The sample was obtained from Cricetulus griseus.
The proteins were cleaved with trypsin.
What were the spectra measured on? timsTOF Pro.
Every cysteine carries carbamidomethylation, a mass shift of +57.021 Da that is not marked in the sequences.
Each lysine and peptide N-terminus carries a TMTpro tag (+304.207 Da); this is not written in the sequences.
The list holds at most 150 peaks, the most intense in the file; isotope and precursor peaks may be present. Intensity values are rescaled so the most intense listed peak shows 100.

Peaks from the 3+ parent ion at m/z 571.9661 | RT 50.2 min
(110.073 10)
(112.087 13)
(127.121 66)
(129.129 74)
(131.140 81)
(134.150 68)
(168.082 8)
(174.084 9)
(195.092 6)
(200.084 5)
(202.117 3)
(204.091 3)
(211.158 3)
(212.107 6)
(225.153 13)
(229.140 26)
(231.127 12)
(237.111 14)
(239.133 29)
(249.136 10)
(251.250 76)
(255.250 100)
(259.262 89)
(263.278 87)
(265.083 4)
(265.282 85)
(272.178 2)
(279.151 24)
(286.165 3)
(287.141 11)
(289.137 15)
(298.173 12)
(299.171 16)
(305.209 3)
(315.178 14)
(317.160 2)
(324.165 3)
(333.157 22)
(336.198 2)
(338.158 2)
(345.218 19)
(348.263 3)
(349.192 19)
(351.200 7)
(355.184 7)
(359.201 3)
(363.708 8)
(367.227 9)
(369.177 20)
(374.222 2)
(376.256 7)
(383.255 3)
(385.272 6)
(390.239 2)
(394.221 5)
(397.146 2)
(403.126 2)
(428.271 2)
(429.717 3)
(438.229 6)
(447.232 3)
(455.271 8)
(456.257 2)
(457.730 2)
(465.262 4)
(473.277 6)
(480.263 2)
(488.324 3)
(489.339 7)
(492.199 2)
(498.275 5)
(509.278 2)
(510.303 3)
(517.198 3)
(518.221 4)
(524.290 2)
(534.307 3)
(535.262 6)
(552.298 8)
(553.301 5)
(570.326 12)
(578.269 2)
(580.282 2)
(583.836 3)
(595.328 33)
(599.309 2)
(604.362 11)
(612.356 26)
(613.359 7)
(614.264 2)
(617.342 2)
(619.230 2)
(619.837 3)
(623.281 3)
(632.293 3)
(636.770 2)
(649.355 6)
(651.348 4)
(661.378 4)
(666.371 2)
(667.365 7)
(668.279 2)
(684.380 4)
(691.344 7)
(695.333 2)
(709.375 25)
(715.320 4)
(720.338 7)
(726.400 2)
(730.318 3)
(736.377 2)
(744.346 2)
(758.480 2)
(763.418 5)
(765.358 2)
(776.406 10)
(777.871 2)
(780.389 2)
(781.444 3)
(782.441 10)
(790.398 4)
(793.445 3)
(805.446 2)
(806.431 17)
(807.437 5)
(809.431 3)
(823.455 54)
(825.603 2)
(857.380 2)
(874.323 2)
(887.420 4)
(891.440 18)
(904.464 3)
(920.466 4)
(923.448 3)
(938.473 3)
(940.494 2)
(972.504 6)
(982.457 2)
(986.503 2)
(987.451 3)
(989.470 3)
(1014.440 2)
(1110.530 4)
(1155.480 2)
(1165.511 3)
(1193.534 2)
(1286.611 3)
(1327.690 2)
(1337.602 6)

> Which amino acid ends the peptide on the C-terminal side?
Arginine, symbol R.

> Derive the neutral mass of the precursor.
A neutral mass of 1712.876 Da follows from (m/z − 1.00728) × 3.

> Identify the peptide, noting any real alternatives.
ALDGDDPNPSRPR [confident, 99%]

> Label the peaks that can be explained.
tag reporter 131.140
tag reporter 129.129
tag reporter 134.150
tag reporter 127.121
y7 823.455
y5-NH3 595.328
y5 612.356
y6-NH3 709.375
b6 891.440
y7-NH3 806.431
immonium R-NH3 112.087
y5-NH3++ 298.173
b3 604.362
b5 776.406
y6++ 363.708
y5 M+1 613.359
b1 376.256
b2 489.339
y6-NH3++ 355.184
y7-NH3 M+1 807.437
y4-NH3 498.275
b4 661.378
y10 1110.530
y8-H2O 920.466
y8 938.473
a1 348.263
b10 1286.611
y3 428.271
y7-H2O 805.446
y6 726.400

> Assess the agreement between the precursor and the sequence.
The calculated m/z comes out at 571.9662, for an error of -0.1 ppm.

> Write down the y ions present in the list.
y3, y5, y6, y7, y8 and y10.

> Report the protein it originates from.
CD99 antigen (Cd99, A0A8C2QI94), residues 79 to 91.